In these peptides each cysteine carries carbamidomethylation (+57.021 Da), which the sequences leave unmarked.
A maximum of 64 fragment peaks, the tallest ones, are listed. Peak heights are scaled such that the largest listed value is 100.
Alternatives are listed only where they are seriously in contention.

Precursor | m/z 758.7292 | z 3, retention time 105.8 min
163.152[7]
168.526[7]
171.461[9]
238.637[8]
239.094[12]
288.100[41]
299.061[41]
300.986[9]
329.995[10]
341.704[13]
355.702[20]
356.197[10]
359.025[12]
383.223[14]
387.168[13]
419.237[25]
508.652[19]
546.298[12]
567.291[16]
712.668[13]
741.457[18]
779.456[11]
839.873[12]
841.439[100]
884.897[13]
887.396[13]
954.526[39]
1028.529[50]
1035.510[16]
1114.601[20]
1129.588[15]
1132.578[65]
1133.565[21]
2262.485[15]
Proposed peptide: YVRPPPMLTSPNDFLNWVK
Probability correct: 90%
Calculated mass: 2273.1667 Da
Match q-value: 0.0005
Neutral mass: 2273.166 Da
Order taken from the database: Y1-R3, T9-S10, N12-L15, N16-K19
Identified fragments:
  546.298 y4
  1035.510 y8
  1132.578 y9
  419.237 b3
  355.702 b6 2+
  841.439 b7
  954.526 b8

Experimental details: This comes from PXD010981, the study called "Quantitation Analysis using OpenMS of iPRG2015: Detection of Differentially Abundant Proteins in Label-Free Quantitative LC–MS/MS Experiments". Species of origin: Saccharomyces cerevisiae. Recorded for this sample: strain: S288c (ATCC 204508); material: tryptic digest of whole cells with spiked-in protein digests; spike-in mixture: sample 1. The digest was prepared with trypsin. Precursors were fragmented using HCD; instrument: Q Exactive.